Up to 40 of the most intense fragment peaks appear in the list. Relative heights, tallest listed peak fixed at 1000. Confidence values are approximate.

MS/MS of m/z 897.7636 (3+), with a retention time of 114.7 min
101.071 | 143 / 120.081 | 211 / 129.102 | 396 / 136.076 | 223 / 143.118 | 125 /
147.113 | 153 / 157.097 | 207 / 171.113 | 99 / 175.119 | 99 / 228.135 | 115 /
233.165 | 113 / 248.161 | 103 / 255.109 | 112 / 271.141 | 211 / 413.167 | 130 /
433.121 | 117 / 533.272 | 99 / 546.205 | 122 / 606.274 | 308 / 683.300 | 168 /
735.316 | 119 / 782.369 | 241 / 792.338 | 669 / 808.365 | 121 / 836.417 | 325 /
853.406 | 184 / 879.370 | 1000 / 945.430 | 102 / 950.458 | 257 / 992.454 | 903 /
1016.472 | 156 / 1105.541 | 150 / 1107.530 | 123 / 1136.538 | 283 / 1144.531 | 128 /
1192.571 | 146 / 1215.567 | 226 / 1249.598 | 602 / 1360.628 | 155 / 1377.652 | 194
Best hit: GVNPDEAVAYGAAVQGSILSGEGGDETK
Confidence in the match: high, 99%
Modifications: none; Formula: C113H179N31O45; Error: +0.7 ppm; Bonds covered: 19 of 27; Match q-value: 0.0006; Order not shown by the fragments: G1-V2, P4-A7, G11-A12, G23-E26
Peaks accounted for: 101.071 is Imm-Q, 129.102 is a2, 136.076 is Imm-Y, 143.118 is internal-AV-CO, 147.113 is y1, 157.097 is b2, 171.113 is internal-AV, 228.135 is internal-VQ, 248.161 is y2, 271.141 is b3, 413.167 is internal-PDEA, 606.274 is y6, 683.300 is b7, 735.316 is y7, 782.369 is b8, 792.338 is y8, 853.406 is b9, 879.370 is y9, 992.454 is y10, 1016.472 is b10, 1105.541 is y11, 1144.531 is b12, 1192.571 is y12, 1215.567 is b13, 1249.598 is y13, 1360.628 is y14-NH3, 1377.652 is y14

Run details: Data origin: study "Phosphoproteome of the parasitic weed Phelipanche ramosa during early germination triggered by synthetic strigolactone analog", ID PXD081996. Sample details: organism: Phelipanche ramosa; material: seeds. Digest: trypsin. The measurements used Orbitrap Exploris 240 as the mass spectrometer and HCD for fragmentation.